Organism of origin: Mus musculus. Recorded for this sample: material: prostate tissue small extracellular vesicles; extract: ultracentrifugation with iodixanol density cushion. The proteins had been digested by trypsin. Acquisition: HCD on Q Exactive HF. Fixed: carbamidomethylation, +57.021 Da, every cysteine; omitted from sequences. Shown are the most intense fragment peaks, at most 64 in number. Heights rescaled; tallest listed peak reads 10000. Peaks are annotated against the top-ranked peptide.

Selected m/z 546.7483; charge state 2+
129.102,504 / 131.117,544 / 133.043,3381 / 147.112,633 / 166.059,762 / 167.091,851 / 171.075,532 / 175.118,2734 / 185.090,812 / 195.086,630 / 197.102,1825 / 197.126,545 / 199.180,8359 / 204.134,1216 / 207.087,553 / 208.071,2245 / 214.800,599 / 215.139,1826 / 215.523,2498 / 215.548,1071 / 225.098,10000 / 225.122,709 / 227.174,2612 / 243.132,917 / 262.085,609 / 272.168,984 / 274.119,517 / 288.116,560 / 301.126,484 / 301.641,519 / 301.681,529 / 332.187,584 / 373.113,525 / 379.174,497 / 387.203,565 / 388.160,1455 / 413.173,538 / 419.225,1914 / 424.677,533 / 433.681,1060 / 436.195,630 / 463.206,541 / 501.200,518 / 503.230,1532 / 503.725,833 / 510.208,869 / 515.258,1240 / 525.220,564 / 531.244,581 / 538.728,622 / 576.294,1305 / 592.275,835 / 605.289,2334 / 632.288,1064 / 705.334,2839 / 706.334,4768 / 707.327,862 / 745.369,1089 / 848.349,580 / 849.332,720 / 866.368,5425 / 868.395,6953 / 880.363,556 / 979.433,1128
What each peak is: 175.118 -> y1+ +R; 463.206 -> y3+ +CQ; 576.294 -> y4+ +L; 705.334 -> y5+ +E; 868.395 -> y6+ +Y; 503.230 -> y7++ +H; 225.098 -> b2+ +SH; 388.160 -> b3+ +Y; 207.087 -> b2-H2O+; 197.102 -> a2+; 133.043 -> immonium C(cam)
Putative peptide: SHYELCQR (confidence 0.99)
Modifications: only the fixed ones
Elemental formula: C45H69N15O15S
Theoretical neutral mass: 1091.4818 Da
Mass error: +0.2 ppm
Bond coverage: 6 of 7
Protein match: Mucin-2 (Fcgbpl1, E9PVG8)
Protein positions: 722-729
Cleavage: one end was not made by the enzyme
Residues the ladder does not order: C6-Q7